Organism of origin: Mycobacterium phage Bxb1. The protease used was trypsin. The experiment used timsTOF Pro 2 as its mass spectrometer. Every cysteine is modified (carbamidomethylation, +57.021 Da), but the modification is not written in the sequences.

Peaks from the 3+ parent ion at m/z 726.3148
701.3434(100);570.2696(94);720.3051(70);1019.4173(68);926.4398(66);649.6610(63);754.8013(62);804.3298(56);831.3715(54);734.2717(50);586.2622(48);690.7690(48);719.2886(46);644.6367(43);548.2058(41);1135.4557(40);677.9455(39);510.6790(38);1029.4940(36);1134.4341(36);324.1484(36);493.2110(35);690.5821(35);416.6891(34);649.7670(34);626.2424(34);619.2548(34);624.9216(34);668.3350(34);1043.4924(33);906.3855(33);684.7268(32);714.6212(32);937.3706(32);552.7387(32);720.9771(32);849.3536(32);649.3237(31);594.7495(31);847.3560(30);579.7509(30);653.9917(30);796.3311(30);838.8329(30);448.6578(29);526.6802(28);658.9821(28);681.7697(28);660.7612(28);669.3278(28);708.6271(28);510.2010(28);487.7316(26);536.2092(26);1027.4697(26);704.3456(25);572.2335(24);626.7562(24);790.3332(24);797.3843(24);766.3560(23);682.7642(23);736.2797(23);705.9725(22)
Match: RAEM(+15.99)DDIGDMTEQVYTMR
Reliability: almost certain
Mods: oxidation on M4 | Chemical formula: C87H141N25O34S3 | Calculated mass: 2175.9235 Da | Explained intensity: 31% | Bond coverage: 9 of 17 | Protein: Head-to-tail stopper (16, Q9B0A5)
Peak labels: {"b9++": 510.20, "y4": 570.27, "b5": 619.25, "b11++": 626.24, "y5": 669.33, "b12-H2O++": 681.77, "b12++": 690.77, "precursor-H2O+++": 720.31, "b6": 734.27, "b13++": 754.80, "y6": 797.38, "b14++": 804.33, "b7": 847.36, "y7": 926.44, "b9": 1019.42, "y8": 1027.47}